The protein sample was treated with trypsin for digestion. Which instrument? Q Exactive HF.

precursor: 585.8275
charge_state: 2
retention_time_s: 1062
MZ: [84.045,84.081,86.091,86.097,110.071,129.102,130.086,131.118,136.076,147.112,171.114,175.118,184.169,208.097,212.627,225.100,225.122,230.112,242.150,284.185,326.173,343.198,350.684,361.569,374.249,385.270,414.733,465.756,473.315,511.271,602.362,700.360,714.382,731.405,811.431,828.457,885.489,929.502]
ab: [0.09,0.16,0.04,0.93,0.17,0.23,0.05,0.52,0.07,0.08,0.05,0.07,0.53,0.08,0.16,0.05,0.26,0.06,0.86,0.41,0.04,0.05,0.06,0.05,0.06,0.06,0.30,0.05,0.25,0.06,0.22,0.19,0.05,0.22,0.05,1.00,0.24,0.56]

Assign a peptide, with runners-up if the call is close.
1. LQTPEEVRAK (prob. 99%)

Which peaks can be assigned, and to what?
y7 828.457
imm. L/I 86.097
b2 242.150
y8 929.502
y7^2 414.733
b2-NH3 225.122
y4 473.315
y1-H2O 129.102
y5 602.362
y6 731.405
imm. K-NH3 84.081
imm. E-H2O 84.045
y1 147.112
y3 374.249
int QT 230.112
y7-NH3 811.431
y6-NH3 714.382
b3 343.198
y1-NH3 130.086
b3-NH3 326.173

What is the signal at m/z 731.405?
Identity of m/z 731.405: y6 - the last 6 residues (EEVRAK), charge 1+.

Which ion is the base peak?
At m/z 828.457: y7, corresponding to the last 7 residues (PEEVRAK), charge 1+.

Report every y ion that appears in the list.
y1, y3, y4, y5, y6, y7 and y8.

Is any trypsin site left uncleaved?
Yes, 1; the enzyme did not cut after R8.